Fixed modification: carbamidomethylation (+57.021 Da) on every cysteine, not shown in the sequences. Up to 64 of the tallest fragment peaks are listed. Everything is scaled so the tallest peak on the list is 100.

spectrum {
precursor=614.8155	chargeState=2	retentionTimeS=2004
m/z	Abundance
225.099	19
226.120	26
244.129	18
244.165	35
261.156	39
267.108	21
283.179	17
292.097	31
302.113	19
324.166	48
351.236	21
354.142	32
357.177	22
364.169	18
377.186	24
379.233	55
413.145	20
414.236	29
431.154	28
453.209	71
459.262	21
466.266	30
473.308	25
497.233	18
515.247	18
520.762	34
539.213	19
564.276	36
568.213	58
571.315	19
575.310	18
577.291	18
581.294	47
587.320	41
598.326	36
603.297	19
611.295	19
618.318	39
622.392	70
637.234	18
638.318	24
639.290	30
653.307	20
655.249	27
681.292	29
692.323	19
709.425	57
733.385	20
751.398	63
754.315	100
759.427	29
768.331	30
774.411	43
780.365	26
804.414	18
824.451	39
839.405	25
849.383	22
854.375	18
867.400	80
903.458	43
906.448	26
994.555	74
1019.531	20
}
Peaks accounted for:
- y_2, 244.165
- y_6, 622.392
- y_7, 709.425
- y_8, 824.451
- y_10, 994.555
- b_3, 292.097
- b_9-H2O, 854.375
Proposed sequence: SM[Oxidation]GLDSPPAIPK (confident)
PTMs: oxidation on M2
Elemental formula: C53H89N13O18S
Intensity explained: 16%
Bonds covered: 6 of 11

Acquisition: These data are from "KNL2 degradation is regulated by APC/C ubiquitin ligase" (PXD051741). Organism: Arabidopsis thaliana. Experimental condition: extract: IgG bead affinity purification, in-gel tryptic digest. Peptides were generated by digestion with trypsin. The instrument in this experiment was maXis.